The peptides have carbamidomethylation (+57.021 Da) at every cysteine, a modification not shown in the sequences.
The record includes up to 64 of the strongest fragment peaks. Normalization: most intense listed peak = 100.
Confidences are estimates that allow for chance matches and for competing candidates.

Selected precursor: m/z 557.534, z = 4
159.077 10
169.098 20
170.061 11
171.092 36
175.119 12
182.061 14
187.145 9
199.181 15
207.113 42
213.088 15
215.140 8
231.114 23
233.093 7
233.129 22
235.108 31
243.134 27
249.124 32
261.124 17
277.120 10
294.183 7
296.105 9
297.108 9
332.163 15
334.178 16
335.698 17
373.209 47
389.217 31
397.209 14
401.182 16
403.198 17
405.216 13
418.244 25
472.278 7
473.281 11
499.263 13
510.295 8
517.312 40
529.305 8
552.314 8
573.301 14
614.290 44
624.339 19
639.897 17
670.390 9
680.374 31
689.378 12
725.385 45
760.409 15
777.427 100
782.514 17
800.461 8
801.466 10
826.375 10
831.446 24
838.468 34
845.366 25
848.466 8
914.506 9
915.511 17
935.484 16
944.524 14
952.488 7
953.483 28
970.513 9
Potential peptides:
- RVQDDPDSADALLAAHTLYR (90%)
Modified residues: none
Formula: C95H151N29O33
Theoretical neutral mass: 2226.1029 Da
Share of listed intensity explained: 13%
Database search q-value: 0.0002
Protein: Endoplasmin-like protein (101743498, H9U396)
Location: 702-721
Taxon: Bombyx mori
Neutral mass: 2226.107 Da
Annotated peaks: {"y1": 175.119, "b4": 499.263, "y9^2+": 529.305, "y4": 552.314, "b5": 614.290, "y5": 689.378, "y6": 760.409, "b7": 826.375, "y7": 831.446, "y8": 944.524}

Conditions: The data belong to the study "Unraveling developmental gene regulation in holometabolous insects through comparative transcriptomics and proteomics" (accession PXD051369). Sampled organism(s): Bombyx mori. Recorded for this sample: material: whole animal; time: pupa, day 3 post-pupation; stage: pupa. Digestion enzyme: trypsin. Acquisition: HCD on Orbitrap Exploris 480.